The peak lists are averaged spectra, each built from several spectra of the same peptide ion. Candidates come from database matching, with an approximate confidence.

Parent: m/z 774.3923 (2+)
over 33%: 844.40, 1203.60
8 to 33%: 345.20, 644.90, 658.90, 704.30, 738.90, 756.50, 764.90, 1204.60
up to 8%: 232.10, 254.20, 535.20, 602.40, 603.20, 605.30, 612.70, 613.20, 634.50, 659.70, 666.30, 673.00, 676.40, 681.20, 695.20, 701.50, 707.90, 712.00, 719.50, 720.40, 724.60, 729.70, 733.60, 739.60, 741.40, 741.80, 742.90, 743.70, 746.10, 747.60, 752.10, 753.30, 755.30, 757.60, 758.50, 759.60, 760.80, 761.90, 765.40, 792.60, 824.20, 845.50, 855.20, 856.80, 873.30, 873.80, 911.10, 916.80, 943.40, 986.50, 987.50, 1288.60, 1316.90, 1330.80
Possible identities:
#1 AC[Carbamidomethyl]IPYVPLSDVDAK (very strong)
Chemical formula: C69H110N16O22S
Theoretical neutral mass: 1546.7701 Da
Share of listed intensity explained: 59%
Cleavages seen: 6 of 13
Protein match: Nucleoporin nup85 (nup85, Q9UUE5)
Protein positions: 461-474
Peaks accounted for:
232.10 → b2
345.20 → b3
602.40 → y11 2+
605.30 → b5
658.90 → y12 2+
676.40 → a6
704.30 → b6
738.90 → y13 2+
764.90 → p-H2O 2+
844.40 → y8
845.50 → y8 isotope
943.40 → y9
1203.60 → y11
1204.60 → y11 isotope
1330.80 → b12

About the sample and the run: Sample species: Schizosaccharomyces pombe. Peptides were fragmented with CID. Fragments were measured at unit resolution, so match them within 0.5 m/z.